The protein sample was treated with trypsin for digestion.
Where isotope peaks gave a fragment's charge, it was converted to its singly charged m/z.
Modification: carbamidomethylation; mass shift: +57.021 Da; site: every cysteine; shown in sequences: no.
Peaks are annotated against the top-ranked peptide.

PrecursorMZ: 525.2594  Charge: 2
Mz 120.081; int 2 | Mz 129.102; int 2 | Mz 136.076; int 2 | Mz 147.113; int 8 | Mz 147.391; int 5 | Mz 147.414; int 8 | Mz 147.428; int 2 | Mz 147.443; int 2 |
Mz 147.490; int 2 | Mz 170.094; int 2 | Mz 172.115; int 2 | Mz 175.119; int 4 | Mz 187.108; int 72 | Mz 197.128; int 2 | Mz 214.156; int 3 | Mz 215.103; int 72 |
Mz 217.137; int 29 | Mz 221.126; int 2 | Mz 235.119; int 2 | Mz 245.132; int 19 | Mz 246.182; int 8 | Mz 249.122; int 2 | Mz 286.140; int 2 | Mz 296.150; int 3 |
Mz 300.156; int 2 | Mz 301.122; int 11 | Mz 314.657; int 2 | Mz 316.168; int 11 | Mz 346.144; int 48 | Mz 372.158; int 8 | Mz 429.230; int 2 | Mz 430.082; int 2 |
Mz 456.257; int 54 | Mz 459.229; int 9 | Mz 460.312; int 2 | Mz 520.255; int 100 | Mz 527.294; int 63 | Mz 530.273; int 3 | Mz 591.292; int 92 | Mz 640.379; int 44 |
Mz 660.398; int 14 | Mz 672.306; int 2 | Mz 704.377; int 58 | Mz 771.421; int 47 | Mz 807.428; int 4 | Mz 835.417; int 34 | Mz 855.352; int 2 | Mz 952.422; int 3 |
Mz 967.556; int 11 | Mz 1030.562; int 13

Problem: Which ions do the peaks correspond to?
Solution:
- y1 +R, 175.119
- y4 +PTM[Oxidation], 520.255
- y5 +A, 591.292
- y5++, 296.150
- y6 +L, 704.377
- y7 +M, 835.417
- b2 +DV, 215.103
- b3 +M, 346.144
- b4 +L, 459.229
- y4-CH4SO, 456.257
- y5-CH4SO, 527.294
- y6-CH4SO, 640.379
- y7-CH4SO, 771.421
- a2, 187.108
- internal ML-CO, 217.137
- internal ML, 245.132
- internal MLA, 316.168

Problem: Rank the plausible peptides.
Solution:
- DVMLAPTM[Oxidation]R, 99%

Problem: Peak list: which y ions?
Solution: y1, y4, y5, y6 and y7.

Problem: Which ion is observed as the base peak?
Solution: The m/z 520.255 peak is y4, meaning the last 4 residues (PTMR), charge 1+.

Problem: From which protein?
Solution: Glycerol-3-phosphate dehydrogenase [NAD(+)] (LOC113500918, A0A7E5WB60, Trichoplusia ni), residues 175 to 183.